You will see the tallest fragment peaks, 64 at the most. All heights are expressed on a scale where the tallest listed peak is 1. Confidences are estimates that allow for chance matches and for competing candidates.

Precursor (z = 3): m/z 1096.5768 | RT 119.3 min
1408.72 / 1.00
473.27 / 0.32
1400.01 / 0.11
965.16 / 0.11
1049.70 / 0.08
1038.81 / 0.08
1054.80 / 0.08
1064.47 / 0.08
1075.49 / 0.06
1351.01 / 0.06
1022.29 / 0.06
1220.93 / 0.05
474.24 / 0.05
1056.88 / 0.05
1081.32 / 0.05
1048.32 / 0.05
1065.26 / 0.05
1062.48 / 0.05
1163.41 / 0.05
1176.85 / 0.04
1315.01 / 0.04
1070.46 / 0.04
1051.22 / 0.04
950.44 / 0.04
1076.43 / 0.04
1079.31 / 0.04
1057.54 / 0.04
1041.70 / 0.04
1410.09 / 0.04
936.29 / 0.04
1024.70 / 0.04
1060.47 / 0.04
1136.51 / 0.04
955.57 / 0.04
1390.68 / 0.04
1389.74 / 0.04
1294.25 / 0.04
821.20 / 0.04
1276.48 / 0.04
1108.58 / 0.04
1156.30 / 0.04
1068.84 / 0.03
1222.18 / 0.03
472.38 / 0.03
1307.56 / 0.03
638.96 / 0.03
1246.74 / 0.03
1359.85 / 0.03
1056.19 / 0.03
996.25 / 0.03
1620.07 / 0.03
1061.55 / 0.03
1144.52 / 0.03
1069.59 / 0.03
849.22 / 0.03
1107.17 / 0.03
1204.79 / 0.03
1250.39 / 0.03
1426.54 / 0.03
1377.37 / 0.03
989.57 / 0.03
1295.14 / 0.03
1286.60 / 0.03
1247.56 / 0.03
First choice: [+229.1629]-IEGYEDQVLITEHGDLGNGK[+42.0106]FLDPK[+229.1629] (confidence 0.99)
PTMs: a TMT 6/10/11-plex tag on the N-terminus, acetylation on K20 and a TMT 6/10/11-plex tag on K25
Formula: C142[13C]8H233N33[15N]2O47
Mass error: -1.3 ppm
Backbone bonds with an ion: 13 of 24
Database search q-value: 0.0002
Source protein: F-actin-capping protein subunit alpha-2 (CAPZA2, P47755)
Protein positions: 67-91
Taxon: Homo sapiens
Peak labels:
1408.72 / 1.00 y_23++
473.27 / 0.32 y_2
1400.01 / 0.11 unassigned
965.16 / 0.11 b_15++
1049.70 / 0.08 b_17++
1038.81 / 0.08 unassigned
1054.80 / 0.08 y_17-NH3++
1064.47 / 0.08 b_7
1075.49 / 0.06 y_7
1351.01 / 0.06 unassigned
1022.29 / 0.06 unassigned
1220.93 / 0.05 unassigned
474.24 / 0.05 y_2 13C
1056.88 / 0.05 unassigned
1081.32 / 0.05 unassigned
1048.32 / 0.05 unassigned
1065.26 / 0.05 unassigned
1062.48 / 0.05 unassigned
1163.41 / 0.05 b_8
1176.85 / 0.04 unassigned
1315.01 / 0.04 unassigned
1070.46 / 0.04 unassigned
1051.22 / 0.04 unassigned
950.44 / 0.04 unassigned
1076.43 / 0.04 y_7 13C
1079.31 / 0.04 unassigned
1057.54 / 0.04 y_7-H2O
1041.70 / 0.04 unassigned
1410.09 / 0.04 unassigned
936.29 / 0.04 b_6
1024.70 / 0.04 unassigned
1060.47 / 0.04 unassigned
1136.51 / 0.04 unassigned
955.57 / 0.04 unassigned
1390.68 / 0.04 b_10 13C
1389.74 / 0.04 b_10
1294.25 / 0.04 b_21++
821.20 / 0.04 b_5
1276.48 / 0.04 b_9
1108.58 / 0.04 unassigned
1156.30 / 0.04 unassigned
1068.84 / 0.03 unassigned
1222.18 / 0.03 unassigned
472.38 / 0.03 b_2
1307.56 / 0.03 unassigned
638.96 / 0.03 unassigned
1246.74 / 0.03 y_9
1359.85 / 0.03 y_10
1056.19 / 0.03 unassigned
996.25 / 0.03 unassigned
1620.07 / 0.03 unassigned
1061.55 / 0.03 unassigned
1144.52 / 0.03 unassigned
1069.59 / 0.03 unassigned
849.22 / 0.03 unassigned
1107.17 / 0.03 b_18++
1204.79 / 0.03 unassigned
1250.39 / 0.03 unassigned
1426.54 / 0.03 unassigned
1377.37 / 0.03 unassigned
989.57 / 0.03 unassigned
1295.14 / 0.03 unassigned
1286.60 / 0.03 unassigned
1247.56 / 0.03 y_9 13C

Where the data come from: The sample was sourced from Homo sapiens. The sample: material: cells; health: high grade serous ovarian cancer; extract: acetyl-lysine peptide enrichment (acetylome); multiplexed conditions: cell line pairs (platinum-sensitive and resistant), carboplatin 8 h, 24 h or vehicle, plus bridge channel. Protease used: trypsin. Fragmentation by CID; spectra measured on Orbitrap Fusion. Fragment masses are of low resolution, good to about 0.5 m/z.